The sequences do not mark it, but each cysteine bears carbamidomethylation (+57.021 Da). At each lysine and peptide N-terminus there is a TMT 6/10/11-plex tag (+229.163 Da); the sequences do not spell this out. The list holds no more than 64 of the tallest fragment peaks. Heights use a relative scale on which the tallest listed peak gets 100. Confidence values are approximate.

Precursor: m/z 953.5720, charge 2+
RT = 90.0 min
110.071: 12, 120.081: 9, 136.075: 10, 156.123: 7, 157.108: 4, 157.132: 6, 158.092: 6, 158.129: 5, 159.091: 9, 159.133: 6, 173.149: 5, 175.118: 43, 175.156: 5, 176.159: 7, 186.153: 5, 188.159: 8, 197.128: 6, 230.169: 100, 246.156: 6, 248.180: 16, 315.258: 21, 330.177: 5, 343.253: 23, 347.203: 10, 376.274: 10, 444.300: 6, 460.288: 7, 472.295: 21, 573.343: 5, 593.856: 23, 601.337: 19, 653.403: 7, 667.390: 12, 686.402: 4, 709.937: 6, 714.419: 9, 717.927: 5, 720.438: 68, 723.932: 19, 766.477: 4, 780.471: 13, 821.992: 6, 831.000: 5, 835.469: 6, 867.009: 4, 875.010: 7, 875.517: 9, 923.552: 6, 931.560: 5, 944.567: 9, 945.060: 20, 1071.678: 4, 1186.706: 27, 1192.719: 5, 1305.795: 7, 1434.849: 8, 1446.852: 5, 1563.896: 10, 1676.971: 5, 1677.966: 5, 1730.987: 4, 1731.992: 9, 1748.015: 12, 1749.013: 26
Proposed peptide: IEEIKDFLLTAR
Confidence: very high, 99%
Could also be: none close
Formula: C82[13C]8H150N18[15N]2O24 | Calculated mass: 1905.1341 Da | Mass error: -2.4 ppm | Cleavages seen: 11 of 11 | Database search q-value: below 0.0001 | Source protein: Large ribosomal subunit protein eL38 (Rpl38, Q9JJI8) | Precursor neutral mass: 1905.129 Da | Residues whose order the peaks leave open: none
Ions assigned:
110.071: 12 <?>, 120.081: 9 <immonium F>, 136.075: 10 <?>, 156.123: 7 <?>, 157.108: 4 <y1-18>, 157.132: 6 <?>, 158.092: 6 <y1-17>, 158.129: 5 <?>, 159.091: 9 <?>, 159.133: 6 <?>, 173.149: 5 <?>, 175.118: 43 <y1>, 175.156: 5 <?>, 176.159: 7 <?>, 186.153: 5 <?>, 188.159: 8 <?>, 197.128: 6 <?>, 230.169: 100 <intact tag>, 246.156: 6 <y2>, 248.180: 16 <?>, 315.258: 21 <a1>, 330.177: 5 <y3-17>, 343.253: 23 <b1>, 347.203: 10 <y3>, 376.274: 10 <?>, 444.300: 6 <a2>, 460.288: 7 <y4>, 472.295: 21 <b2>, 573.343: 5 <a3>, 593.856: 23 <b6^2+>, 601.337: 19 <b3>, 653.403: 7 <y9^2+>, 667.390: 12 <b7^2+>, 686.402: 4 <?>, 709.937: 6 <?>, 714.419: 9 <b4>, 717.927: 5 <y10^2+>, 720.438: 68 <y6>, 723.932: 19 <b8^2+>, 766.477: 4 <?>, 780.471: 13 <b9^2+>, 821.992: 6 <b10-18^2+>, 831.000: 5 <b10^2+>, 835.469: 6 <y7>, 867.009: 4 <?>, 875.010: 7 <?>, 875.517: 9 <?>, 923.552: 6 <?>, 931.560: 5 <?>, 944.567: 9 <precursor-18^2+>, 945.060: 20 <precursor-17^2+>, 1071.678: 4 <b5>, 1186.706: 27 <b6>, 1192.719: 5 <y8>, 1305.795: 7 <y9>, 1434.849: 8 <y10>, 1446.852: 5 <b8>, 1563.896: 10 <y11>, 1676.971: 5 <?>, 1677.966: 5 <?>, 1730.987: 4 <?>, 1731.992: 9 <?>, 1748.015: 12 <?>, 1749.013: 26 <?>

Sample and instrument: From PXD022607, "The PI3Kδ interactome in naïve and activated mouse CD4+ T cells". The material is from Mus musculus. Recorded for this sample: material: CD4+ T cell blasts; extract: streptavidin affinity purification; mixed: p110δ-AviTag vs control pull-down, unstimulated vs TCR-stimulated. enzyme=trypsin. Acquired on Q Exactive Plus with HCD.